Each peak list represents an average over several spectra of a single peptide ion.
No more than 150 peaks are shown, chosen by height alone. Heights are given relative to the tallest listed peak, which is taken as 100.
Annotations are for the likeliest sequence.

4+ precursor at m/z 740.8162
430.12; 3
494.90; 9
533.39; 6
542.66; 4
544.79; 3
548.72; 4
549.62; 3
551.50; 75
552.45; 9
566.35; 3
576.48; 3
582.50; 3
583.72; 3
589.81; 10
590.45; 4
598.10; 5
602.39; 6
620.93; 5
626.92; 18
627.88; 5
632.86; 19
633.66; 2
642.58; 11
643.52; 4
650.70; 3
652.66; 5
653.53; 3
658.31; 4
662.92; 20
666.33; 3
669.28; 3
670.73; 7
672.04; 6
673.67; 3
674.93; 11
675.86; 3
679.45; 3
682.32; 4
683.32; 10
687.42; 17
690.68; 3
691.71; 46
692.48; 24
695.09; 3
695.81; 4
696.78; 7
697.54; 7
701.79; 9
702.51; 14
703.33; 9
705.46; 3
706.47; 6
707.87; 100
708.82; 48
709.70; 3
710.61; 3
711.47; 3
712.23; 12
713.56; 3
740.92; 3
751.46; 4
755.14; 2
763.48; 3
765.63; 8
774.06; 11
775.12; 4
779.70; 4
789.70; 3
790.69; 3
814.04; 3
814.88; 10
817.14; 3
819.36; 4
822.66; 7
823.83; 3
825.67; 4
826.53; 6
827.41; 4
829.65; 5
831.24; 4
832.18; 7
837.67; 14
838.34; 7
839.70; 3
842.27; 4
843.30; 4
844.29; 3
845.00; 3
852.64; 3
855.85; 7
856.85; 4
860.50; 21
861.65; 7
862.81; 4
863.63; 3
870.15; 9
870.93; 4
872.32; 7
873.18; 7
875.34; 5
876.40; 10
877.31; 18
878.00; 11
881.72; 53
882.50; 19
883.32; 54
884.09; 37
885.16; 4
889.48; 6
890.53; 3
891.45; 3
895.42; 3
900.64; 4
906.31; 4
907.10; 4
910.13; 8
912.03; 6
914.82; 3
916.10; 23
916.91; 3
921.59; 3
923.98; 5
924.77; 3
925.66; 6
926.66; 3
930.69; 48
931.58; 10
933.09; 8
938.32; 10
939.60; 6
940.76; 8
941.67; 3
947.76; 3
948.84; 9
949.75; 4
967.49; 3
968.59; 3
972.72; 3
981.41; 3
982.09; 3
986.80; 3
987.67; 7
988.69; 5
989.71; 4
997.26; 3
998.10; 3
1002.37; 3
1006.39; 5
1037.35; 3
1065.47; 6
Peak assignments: 860.50 (y7), 494.90 (y8^2+ +K), 551.50 (y9^2+ +I), 774.06 (y13^2+), 589.81 (y15^3+ +GY), 948.84 (y16^2+ +E), 632.86 (y16^3+), 707.87 (b12^2+), 930.69 (b16^2+), 881.72 (b16-H3PO4^2+), 861.65 (y7 iso1)
Call: S(+79.97)KHSGDEEDEGYDKSDIKEENNNIK, 45%; else SKHS(+79.97)GDEEDEGYDKSDIKEENNNIK, 45%

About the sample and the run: Origin (species): Plasmodium falciparum. Which fragmentation method? CID. MS2 resolution: low (0.5 m/z tolerance).